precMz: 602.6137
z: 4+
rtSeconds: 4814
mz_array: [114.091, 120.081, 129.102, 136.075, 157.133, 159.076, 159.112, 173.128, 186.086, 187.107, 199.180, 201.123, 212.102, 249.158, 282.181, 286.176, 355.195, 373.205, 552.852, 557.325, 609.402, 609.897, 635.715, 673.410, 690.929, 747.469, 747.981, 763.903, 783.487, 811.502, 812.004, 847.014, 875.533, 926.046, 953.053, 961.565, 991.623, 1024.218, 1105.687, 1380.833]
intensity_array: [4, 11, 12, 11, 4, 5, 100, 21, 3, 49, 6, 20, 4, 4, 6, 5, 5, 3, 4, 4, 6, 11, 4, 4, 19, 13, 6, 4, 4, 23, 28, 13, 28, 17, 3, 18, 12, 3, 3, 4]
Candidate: SVVSLATGAGAIYLLYKAIKAGIK (almost certain)
Calculated monoisotopic mass: 2406.4250 Da | Explained intensity: 84% | Taxon: Homo sapiens | Measured neutral mass: 2406.426 Da
Peak assignments: [(129.102, "y1-H2O"), (136.075, "immonium Y"), (159.076, "int(TG)"), (159.112, "y3^2"), (173.128, "int(SL-CO)"), (186.086, "int(GAG)"), (187.107, "b2"), (201.123, "int(SL)"), (286.176, "b3"), (355.195, "b4-H2O"), (373.205, "b4"), (552.852, "y10^2"), (557.325, "b6"), (609.402, "y11^2"), (690.929, "y12^2"), (747.469, "y13^2"), (811.502, "y15^2"), (812.004, "y15^2+i"), (847.014, "y16^2"), (875.533, "y17^2"), (926.046, "y18^2"), (953.053, "y19-NH3^2"), (961.565, "y19^2"), (991.623, "y9"), (1380.833, "y12")]

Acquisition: Taxonomy: Homo sapiens. Recorded for this sample: material: ejaculated spermatozoa. Enzyme used for proteolysis: trypsin. Ions fragmented via HCD.